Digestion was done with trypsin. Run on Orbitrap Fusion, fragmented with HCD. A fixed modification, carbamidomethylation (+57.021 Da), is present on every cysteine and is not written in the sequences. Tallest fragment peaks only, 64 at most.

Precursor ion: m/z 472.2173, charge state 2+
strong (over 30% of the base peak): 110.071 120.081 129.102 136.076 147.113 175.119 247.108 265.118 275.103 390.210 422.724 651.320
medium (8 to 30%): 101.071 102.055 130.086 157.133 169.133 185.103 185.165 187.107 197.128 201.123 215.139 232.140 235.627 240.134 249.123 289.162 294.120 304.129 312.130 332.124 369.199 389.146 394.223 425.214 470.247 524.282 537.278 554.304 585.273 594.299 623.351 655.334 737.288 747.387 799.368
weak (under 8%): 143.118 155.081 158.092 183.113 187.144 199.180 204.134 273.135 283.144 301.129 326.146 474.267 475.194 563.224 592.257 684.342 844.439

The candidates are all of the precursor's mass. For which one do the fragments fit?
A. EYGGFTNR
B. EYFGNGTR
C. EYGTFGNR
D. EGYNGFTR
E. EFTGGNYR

Option A. Count of matched b and y ions: 6 for A, 2 for B, 4 for C, 2 for D and 1 for E.

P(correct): 0.99
Peak identities:
175.119: y1
289.162: y2
390.210: y3
537.278: y4
594.299: y5
651.320: y6
158.092: y1-17
275.103: b2-18
332.124: b3-18
389.146: b4-18
102.055: a1
265.118: a2
249.123: internal-FT
120.081: immonium F
136.076: immonium Y